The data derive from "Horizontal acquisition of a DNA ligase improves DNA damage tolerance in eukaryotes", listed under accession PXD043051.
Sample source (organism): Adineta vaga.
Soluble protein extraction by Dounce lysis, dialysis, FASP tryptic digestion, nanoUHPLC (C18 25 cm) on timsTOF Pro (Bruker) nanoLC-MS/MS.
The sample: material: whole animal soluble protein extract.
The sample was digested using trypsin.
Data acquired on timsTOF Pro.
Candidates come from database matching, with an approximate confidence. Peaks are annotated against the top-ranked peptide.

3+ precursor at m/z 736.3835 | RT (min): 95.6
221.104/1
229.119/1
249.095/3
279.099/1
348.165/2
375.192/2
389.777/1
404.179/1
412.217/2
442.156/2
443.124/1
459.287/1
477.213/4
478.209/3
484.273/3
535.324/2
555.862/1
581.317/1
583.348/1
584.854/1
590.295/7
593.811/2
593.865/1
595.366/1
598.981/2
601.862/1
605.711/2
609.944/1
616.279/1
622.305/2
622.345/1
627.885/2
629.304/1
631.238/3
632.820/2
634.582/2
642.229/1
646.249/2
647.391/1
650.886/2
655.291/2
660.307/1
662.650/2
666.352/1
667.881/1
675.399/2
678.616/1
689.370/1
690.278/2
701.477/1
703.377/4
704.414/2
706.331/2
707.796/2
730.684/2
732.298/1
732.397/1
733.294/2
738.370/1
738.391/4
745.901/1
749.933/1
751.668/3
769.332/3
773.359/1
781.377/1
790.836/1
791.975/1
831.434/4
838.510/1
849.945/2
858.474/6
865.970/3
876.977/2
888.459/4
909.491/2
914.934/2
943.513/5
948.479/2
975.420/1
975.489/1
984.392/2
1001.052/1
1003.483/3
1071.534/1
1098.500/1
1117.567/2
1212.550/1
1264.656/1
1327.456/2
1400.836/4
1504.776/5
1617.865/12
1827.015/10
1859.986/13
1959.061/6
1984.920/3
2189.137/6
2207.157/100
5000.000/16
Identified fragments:
888.46: y7
1003.48: y8 +D
1504.78: y12
1617.87: y13 +L
865.97: y14++ +L
1859.99: y15 +E
1959.06: y16 +V
249.10: b2 +(pyro)-QH
348.17: b3 +V
477.21: b4 +E
590.30: b5 +L
703.38: b6 +L
831.43: b7 +Q
849.95: b14++
948.48: b16-H2O++
221.10: a2
2207.16: precursor
484.27: int(ELLQ)
Top candidate: (pyro)-QHVELLQIFIDHELNTFK
ID confidence: 90%
Runners-up: none in contention
Error: -6.1 ppm
Intensity explained: 50%
Backbone bonds with an ion: 9 of 17
Order not shown by the fragments: Q1-H2, I8-I10, H12-L14, N15-K18